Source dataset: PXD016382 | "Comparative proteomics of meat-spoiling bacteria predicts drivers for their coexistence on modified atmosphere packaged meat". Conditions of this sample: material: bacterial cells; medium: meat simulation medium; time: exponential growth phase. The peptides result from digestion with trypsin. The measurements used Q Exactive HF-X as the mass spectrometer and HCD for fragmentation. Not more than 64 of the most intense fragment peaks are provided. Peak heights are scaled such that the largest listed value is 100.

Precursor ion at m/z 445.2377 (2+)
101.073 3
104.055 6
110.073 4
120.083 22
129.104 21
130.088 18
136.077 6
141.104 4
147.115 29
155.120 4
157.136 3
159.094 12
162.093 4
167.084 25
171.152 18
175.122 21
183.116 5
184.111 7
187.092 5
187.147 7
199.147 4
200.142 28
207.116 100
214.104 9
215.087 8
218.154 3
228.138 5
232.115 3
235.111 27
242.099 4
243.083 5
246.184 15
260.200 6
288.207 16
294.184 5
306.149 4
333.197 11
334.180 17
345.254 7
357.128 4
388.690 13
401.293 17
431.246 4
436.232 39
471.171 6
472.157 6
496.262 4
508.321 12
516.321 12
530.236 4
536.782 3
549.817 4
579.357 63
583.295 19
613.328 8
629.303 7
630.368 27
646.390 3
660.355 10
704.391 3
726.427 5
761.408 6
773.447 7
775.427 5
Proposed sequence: QMNDLLR
Estimated confidence: firm
Modifications: none
Chemical formula: C36H64N12O12S
Calculated mass: 888.4487 Da
Intensity explained: 22%
Bonds covered: 6 of 6
Observed mass: 888.461 Da
Order not shown by the fragments: none
Explained peaks:
  101.073 a1
  104.055 imm M
  175.122 y1
  232.115 a2
  242.099 b2-H2O
  243.083 b2-NH3
  288.207 y2
  357.128 b3-NH3
  401.293 y3
  436.232 precursor-H2O^2
  471.171 b4-H2O
  472.157 b4-NH3
  516.321 y4
  630.368 y5
  761.408 y6